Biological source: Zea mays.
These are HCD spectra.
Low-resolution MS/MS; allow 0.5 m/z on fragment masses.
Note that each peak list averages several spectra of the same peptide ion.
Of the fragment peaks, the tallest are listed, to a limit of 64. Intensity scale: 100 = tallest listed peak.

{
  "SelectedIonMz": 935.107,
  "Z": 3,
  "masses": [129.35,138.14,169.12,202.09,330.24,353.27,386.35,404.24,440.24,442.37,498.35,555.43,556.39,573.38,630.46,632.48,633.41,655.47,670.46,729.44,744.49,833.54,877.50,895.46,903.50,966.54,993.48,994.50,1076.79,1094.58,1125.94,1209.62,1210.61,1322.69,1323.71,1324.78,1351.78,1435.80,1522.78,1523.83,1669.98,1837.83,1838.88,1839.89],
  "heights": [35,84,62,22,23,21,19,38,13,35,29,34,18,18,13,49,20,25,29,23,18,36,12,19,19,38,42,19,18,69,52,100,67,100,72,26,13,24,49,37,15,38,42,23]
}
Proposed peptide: AM[+15.9949]QGLGYSAAPAFSILDTC[+57.0215]YDLTGHK
Assignment confidence: confident, 99%
PTMs: oxidation on M2 and carbamidomethylation on C19
Elemental formula: C123H187N31O40S2
Theoretical neutral mass: 2802.2993 Da
Backbone bonds with an ion: 15 of 25
Residues whose order the peaks leave open: A1-G4, L5-G6, Y7-A9, P11-A12, T23-K26
Identified fragments:
y(4) 442.37
y(5) 555.43
y(6) 670.46
y(7) 833.54
y(8) 993.48
y(9) 1094.58
y(10) 1209.62
y(11) 1322.69
y(12) 1435.80
y(13) 1522.78
y(14) 1669.98
y(16) 1837.83
y(20)+++ 744.49
b(4) 404.24
b(9) 895.46
b(10) 966.54
b(3)-NH3 330.24
b(4)-H2O 386.35
b(9)-H2O 877.50
b(13)-H2O++ 632.48
y(8) M+1 994.50
y(10) M+1 1210.61
y(11) M+1 1323.71
y(13) M+1 1523.83
y(16) M+1 1838.88